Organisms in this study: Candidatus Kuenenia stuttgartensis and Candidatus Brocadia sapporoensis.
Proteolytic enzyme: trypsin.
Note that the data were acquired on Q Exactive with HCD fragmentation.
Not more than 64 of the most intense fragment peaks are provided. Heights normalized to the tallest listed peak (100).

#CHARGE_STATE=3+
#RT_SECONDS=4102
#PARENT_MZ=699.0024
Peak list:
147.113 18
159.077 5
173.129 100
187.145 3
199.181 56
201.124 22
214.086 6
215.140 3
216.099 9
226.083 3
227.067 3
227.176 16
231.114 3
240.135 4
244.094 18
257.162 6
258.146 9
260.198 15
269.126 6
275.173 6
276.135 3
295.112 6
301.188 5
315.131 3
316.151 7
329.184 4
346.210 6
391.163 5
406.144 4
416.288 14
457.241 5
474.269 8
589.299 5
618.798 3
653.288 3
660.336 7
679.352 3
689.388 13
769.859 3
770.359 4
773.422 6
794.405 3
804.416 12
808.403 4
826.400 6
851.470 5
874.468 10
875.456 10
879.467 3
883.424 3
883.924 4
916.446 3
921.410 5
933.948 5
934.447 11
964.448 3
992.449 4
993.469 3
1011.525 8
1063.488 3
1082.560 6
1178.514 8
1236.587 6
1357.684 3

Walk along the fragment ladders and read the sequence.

Precursor: m/z 699.0024; charge: 3+; neutral mass: 2093.985 Da.

The y ladder begins at 19.018 (water plus a proton) and is read from the C-terminus:
y1 147.113: +128.095 = K
y2 275.173: +128.060 = Q
y3 346.210: +71.037 = A
y4 474.269: +128.059 = Q
y5 589.299: +115.030 = D
y6 660.336: +71.037 = A
y7 773.422: +113.086 = L/I
y8 874.468: +101.046 = T
y9 1011.525: +137.057 = H
y10 1082.560: +71.035 = A
y12 1357.684: +275.124 = possibly F + Q, or K + M(+15.99)
The gap from the last y ion to the whole peptide (MH+) is 737.31, which corresponds to an unresolved gap

Reading from the N-terminal end, the b series starts at a proton (1.007):
b2 201.124: +200.117 = possibly L/I + S, or T + V
b3 316.151: +115.027 = D

From b 316.151, y 1357.684 and the neutral mass: 422.16 = an unresolved gap

Partial sequence: {200.117}D{422.16}{275.124}AHTLADQAQK. I and L are not distinguished.

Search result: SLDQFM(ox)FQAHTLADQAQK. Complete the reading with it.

200.117 = SL (calculated 200.116)
422.16 = QFM(ox) (calculated 422.162)
275.124 = FQ (calculated 275.127)
Whole peptide: calculated 2093.984 Da, measured 2093.985.

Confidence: 99%
Assigned peaks: y1+ at 147.113, a2+ at 173.129, internal TL-CO at 187.145, b2+ at 201.124, internal TL at 215.140, internal DQ-CO at 216.099, internal DQ at 244.094, y2-H2O+ at 257.162, y2-NH3+ at 258.146, y2+ at 275.173, internal QF at 276.135, internal FM(ox) at 295.112, internal ADQ at 315.131, b3+ at 316.151, y3-NH3+ at 329.184, y3+ at 346.210, internal DQF at 391.163, y4-NH3+ at 457.241, y4+ at 474.269, y5+ at 589.299, b11-NH3++ at 653.288, y6+ at 660.336, y12++ at 679.352, y7+ at 773.422, y14-CH4SO++ at 794.405, y14++ at 826.400, y8+ at 874.468, y9+ at 1011.525, y10+ at 1082.560, y12+ at 1357.684